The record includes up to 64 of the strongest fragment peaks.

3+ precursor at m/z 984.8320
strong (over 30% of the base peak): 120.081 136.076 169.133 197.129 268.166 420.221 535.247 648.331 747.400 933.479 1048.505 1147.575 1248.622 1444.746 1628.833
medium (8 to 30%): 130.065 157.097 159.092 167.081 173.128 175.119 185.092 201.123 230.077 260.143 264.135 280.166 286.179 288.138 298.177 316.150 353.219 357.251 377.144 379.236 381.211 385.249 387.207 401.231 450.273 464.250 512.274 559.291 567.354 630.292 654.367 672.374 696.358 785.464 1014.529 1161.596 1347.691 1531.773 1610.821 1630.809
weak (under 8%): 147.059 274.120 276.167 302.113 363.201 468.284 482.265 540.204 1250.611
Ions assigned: y1 (175.119), y2 (276.167), y3 (363.201), y4 (420.221), y5 (535.247), y6 (648.331), y7 (747.400), y8 (933.479), y9 (1048.505), y10 (1147.575), y11 (1248.622), y12 (1347.691), y13 (1444.746), y14 (1531.773), y15 (1628.833), b3 (286.179), b5 (559.291), b6 (672.374), b7 (785.464), b9 (1014.529), b10 (1161.596), y15-H2O (1610.821), b3-H2O (268.166), b6-H2O (654.367), int PS-CO (157.097), int PS-H2O (167.081), int PV-CO (169.133), int VT-CO (173.128), int PS (185.092), int PV (197.129), int VT (201.123), int ND (230.077), int C(+71.04)L-CO (260.143), int VC(+71.04) (274.120), int PVT-H2O (280.166), int C(+71.04)L (288.138), int PVT (298.177), int DW (302.113), int TVD (316.150), int NDF (377.144), int PSPV (381.211), int LVC(+71.04) (387.207), int PSPVT (482.265), int PVTVD (512.274), Imm-F (120.081), Imm-Y (136.076), Imm-W (159.092)
Best candidate: ATLVC(+71.04)LINDFYPSPVTVDWVIDGSTR (75%)
Precursor neutral mass: 2951.474 Da

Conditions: Digestion enzyme: trypsin. The spectra come from Q Exactive HF, and fragmentation was by HCD.